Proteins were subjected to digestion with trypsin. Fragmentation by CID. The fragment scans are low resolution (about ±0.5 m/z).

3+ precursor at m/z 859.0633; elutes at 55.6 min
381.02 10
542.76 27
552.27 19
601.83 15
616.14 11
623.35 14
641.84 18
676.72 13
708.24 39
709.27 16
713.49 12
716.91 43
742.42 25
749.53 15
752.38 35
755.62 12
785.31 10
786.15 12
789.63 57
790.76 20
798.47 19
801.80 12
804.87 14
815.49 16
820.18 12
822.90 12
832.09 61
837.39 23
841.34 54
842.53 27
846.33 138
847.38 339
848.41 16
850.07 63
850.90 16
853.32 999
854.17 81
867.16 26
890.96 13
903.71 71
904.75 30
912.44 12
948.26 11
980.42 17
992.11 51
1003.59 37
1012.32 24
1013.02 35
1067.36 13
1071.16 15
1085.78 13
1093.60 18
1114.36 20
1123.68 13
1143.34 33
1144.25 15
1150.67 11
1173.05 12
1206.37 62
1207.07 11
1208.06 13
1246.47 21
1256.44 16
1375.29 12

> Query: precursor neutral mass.
The m/z less the proton mass (1.00728), all multiplied by 3, is 2574.168 Da.

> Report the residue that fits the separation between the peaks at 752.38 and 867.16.
Measured gap 114.78 versus residue mass 115.03: a match to aspartate (D).

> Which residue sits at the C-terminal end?
Lysine (K)

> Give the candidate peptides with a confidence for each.
QSDFDHKQDM(ox)ALYLDEAYLEK [firm, 99%]

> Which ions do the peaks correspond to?
- 716.91: b12²⁺
- 752.38: y6
- 846.33: b14-NH3²⁺ or b14-H2O²⁺
- 853.32: precursor-H2O³⁺
- 867.16: y7
- 992.11: y16²⁺
- 1012.32: b17²⁺
- 1143.34: y9
- 1144.25: y9+i

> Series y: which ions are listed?
y6, y7, y9 and y16.